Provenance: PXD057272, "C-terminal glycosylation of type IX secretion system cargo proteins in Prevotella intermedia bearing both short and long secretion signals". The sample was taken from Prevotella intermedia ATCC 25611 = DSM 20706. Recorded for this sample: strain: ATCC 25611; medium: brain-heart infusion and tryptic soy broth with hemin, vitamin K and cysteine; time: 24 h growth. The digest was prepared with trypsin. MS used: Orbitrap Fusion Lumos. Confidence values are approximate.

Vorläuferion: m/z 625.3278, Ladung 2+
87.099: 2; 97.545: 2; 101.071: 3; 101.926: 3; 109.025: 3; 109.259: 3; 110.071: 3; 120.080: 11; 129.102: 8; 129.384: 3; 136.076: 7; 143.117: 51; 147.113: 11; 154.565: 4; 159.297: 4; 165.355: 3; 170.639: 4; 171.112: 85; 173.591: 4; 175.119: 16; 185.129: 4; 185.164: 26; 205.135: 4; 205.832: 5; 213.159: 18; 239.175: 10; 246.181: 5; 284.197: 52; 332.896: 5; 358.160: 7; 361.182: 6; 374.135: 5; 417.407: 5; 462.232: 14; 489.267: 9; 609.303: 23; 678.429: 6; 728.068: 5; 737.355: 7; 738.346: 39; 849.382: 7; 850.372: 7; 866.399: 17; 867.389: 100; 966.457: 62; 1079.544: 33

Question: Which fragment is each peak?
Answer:
175.12: y1 +R
361.18: y3 +GQ(+0.98)
462.23: y4 +T
609.30: y5 +F
738.35: y6 +E
867.39: y7 +E
966.46: y8 +V
1079.54: y9 +L
171.11: b2 +AV
284.20: b3 +L
849.38: y7-H2O
850.37: y7-NH3
143.12: a2
185.16: int(VL-CO)
213.16: int(VL)
358.16: int(VEE)
120.08: immonium F

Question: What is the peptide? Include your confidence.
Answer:
1. AVLVEEFTGQ(+0.98)R | 90%

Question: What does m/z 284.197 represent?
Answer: The peak at m/z 284.197 comes from b3, that is, the first 3 residues (AVL), charge 1+.